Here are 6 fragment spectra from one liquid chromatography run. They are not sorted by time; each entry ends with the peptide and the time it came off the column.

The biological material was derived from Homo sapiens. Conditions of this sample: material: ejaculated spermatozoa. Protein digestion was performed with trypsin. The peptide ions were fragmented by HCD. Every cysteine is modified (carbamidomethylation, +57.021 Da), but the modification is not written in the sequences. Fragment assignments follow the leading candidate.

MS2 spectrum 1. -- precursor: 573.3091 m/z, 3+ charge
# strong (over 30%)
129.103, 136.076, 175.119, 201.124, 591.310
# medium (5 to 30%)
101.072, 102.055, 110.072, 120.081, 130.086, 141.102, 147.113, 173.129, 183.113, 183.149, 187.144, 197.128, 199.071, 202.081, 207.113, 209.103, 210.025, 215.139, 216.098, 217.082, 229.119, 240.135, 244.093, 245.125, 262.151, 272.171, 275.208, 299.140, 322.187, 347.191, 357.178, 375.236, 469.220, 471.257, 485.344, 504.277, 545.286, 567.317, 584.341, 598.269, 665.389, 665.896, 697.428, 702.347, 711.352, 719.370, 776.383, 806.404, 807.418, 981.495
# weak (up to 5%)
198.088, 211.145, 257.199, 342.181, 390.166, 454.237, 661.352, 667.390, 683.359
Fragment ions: 175.119 is y1, 262.151 is y2, 375.236 is y3, 504.277 is y4, 591.310 is y5, 719.370 is y6, 806.404 is y7, 471.257 is b4, 584.341 is b5, 697.428 is b6, 245.125 is y2-NH3, 702.347 is y6-NH3, 211.145 is b2-NH3, 567.317 is b5-NH3, 357.178 is internal NEL, 101.072 is Q immonium, 102.055 is E immonium
Peptide call: KVNELITNSQSEISR (secure)
RT (min): 25.4

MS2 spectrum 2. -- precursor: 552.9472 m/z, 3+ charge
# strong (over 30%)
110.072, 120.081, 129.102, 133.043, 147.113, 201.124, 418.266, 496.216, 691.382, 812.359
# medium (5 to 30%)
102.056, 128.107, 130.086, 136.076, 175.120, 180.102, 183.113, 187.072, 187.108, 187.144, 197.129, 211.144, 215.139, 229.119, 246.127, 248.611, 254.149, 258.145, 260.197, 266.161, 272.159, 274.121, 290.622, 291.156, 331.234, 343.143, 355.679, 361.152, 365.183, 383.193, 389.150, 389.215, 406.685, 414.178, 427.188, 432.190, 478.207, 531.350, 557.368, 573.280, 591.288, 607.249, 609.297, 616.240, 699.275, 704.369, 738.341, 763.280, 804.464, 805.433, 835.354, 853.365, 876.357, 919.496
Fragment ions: 147.113 is y1, 260.197 is y2, 331.234 is y3, 418.266 is y4, 531.350 is y5, 691.382 is y6, 804.464 is y7, 919.496 is y8, 266.161 is b2, 496.216 is b4, 248.611 is b4^2, 609.297 is b5, 738.341 is b6, 853.365 is b7, 427.188 is b7^2, 129.102 is y1-H2O, 130.086 is y1-NH3, 201.124 is y4-NH3^2, 478.207 is b4-H2O, 591.288 is b5-H2O, 835.354 is b7-H2O, 229.119 is internal DI, 246.127 is internal IC-CO, 254.149 is internal ISA-H2O, 272.159 is internal ISA, 274.121 is internal IC, 343.143 is internal CIS-H2O, 361.152 is internal CIS, 389.150 is internal DIC, 432.190 is internal CISA, 102.056 is E immonium, 110.072 is H immonium, 133.043 is C(cam) immonium
Peptide call: HKDDIEDICISAIK (secure)
RT (min): 31.8

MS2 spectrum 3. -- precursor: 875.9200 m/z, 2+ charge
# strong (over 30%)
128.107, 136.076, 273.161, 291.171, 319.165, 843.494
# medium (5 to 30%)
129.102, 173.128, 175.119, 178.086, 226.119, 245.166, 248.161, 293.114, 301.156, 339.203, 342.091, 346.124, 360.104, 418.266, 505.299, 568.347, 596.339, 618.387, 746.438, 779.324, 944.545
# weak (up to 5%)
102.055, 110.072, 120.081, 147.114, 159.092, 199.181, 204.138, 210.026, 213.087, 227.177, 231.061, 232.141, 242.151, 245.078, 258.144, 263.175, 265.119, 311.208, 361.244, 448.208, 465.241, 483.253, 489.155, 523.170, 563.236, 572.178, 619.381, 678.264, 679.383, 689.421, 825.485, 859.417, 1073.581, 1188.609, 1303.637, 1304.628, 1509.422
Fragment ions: 147.114 is y1, 248.161 is y2, 361.244 is y3, 418.266 is y4, 505.299 is y5, 618.387 is y6, 689.421 is y7, 746.438 is y8, 843.494 is y9, 944.545 is y10, 1073.581 is y11, 1188.609 is y12, 1303.637 is y13, 319.165 is b2, 448.208 is b3, 563.236 is b4, 678.264 is b5, 129.102 is y1-H2O, 825.485 is y9-H2O, 301.156 is b2-H2O, 128.107 is a1, 291.171 is a2, 226.119 is internal PGA, 231.061 is internal DD, 242.151 is internal GAL, 245.078 is internal ED, 258.144 is internal LSG, 265.119 is internal YE-CO, 293.114 is internal YE, 339.203 is internal PGAL, 342.091 is internal EDD-H2O, 346.124 is internal DET, 360.104 is internal EDD, 483.253 is internal PGALSG, 523.170 is internal YEDD, 102.055 is E immonium, 136.076 is Y immonium
Peptide call: [+42.0106]-LYEDDETPGALSGLTK (secure)
RT (min): 44.2

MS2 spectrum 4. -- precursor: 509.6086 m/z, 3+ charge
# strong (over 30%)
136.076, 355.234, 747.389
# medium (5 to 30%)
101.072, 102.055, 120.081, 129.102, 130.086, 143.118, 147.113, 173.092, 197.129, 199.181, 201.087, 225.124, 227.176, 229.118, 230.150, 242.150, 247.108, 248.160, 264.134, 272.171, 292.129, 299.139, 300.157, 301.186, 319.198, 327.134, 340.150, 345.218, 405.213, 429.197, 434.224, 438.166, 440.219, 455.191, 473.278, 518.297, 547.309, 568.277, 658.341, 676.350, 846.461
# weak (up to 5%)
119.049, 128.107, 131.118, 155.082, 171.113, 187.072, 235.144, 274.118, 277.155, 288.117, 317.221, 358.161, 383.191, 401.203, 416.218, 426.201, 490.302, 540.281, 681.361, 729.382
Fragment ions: 147.113 is y1, 248.160 is y2, 319.198 is y3, 434.224 is y4, 547.309 is y5, 676.350 is y6, 747.389 is y7, 846.461 is y8, 227.176 is b2, 355.234 is b3, 518.297 is b4, 681.361 is b5, 129.102 is y1-H2O, 130.086 is y1-NH3, 230.150 is y2-H2O, 301.186 is y3-H2O, 416.218 is y4-H2O, 658.341 is y6-H2O, 729.382 is y7-H2O, 199.181 is a2, 490.302 is a4, 143.118 is internal VA-CO, 155.082 is internal AT-H2O, 171.113 is internal VA, 173.092 is internal AT, 187.072 is internal DA, 201.087 is internal AE, 229.118 is internal LD, 242.150 is internal LQ, 264.134 is internal QY-CO, 288.117 is internal DAT, 292.129 is internal QY, 299.139 is internal YY-CO, 300.157 is internal VAE, 327.134 is internal YY, 340.150 is internal ELD-H2O, 358.161 is internal ELD, 401.203 is internal LDAT, 405.213 is internal LQY, 426.201 is internal YYV, 429.197 is internal AELD, 455.191 is internal QYY, 568.277 is internal LQYY, 101.072 is Q immonium, 102.055 is E immonium, 136.076 is Y immonium
Peptide call: ILQYYVAELDATK (secure)
RT (min): 43.6

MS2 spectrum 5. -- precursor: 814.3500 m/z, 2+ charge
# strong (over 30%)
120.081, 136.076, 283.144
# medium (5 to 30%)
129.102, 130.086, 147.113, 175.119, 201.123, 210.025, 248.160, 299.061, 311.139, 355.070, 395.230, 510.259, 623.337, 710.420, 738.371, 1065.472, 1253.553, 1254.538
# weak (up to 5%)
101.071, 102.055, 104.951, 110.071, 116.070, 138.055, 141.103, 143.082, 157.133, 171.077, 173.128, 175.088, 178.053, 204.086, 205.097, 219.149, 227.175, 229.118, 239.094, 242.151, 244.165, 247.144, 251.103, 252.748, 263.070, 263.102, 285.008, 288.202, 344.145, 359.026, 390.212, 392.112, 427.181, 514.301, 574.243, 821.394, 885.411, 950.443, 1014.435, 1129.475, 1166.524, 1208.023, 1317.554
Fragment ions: 147.113 is y1, 248.160 is y2, 395.230 is y3, 510.259 is y4, 623.337 is y5, 738.371 is y6, 885.411 is y7, 1014.435 is y8, 1129.475 is y9, 1317.554 is y11, 311.139 is b2, 129.102 is y1-H2O, 130.086 is y1-NH3, 950.443 is y8-CH4SO, 1065.472 is y9-CH4SO, 1166.524 is y10-CH4SO, 1253.553 is y11-CH4SO, 283.144 is a2, 201.123 is internal DL-CO, 229.118 is internal DL, 251.103 is internal YS, 263.070 is internal M[+15.9949]D, 263.102 is internal DF, 344.145 is internal DLD, 392.112 is internal DEM[+15.9949], 102.055 is E immonium, 120.081 is F immonium, 136.076 is Y immonium
Peptide call: FYSTDEM[+15.9949]DLDFTK (probable)
RT (min): 36.9

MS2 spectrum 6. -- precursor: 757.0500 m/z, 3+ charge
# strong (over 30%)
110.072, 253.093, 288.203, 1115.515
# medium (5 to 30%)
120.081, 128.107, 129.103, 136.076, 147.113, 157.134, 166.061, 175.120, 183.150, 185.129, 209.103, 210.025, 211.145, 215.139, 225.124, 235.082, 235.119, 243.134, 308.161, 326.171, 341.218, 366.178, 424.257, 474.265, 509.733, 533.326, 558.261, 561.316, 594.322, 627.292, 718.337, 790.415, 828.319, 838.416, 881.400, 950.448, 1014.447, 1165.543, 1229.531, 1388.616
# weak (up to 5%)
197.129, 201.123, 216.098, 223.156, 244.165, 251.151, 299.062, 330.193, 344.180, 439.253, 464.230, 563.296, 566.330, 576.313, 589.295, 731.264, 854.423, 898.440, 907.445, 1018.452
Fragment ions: 175.120 is y1, 288.203 is y2, 474.265 is y4, 589.295 is y5, 718.337 is y6, 881.400 is y7, 1018.452 is y8, 509.733 is y8^2, 1115.515 is y9, 558.261 is y9^2, 838.416 is y14^2, 243.134 is b2, 344.180 is b3, 594.322 is b5, 898.440 is b15^2, 225.124 is b2-H2O, 326.171 is b3-H2O, 439.253 is b4-H2O, 576.313 is b5-H2O, 128.107 is a1, 215.139 is a2, 566.330 is a5, 183.150 is internal PI-CO, 211.145 is internal PI, 223.156 is internal LH-CO, 235.119 is internal HP, 251.151 is internal LH, 424.257 is internal PIVN, 561.316 is internal PIVNH, 110.072 is H immonium, 136.076 is Y immonium
Peptide call: [+42.0106]-LSTLHPIVNHPHYEDADLR (secure)
RT (min): 30.5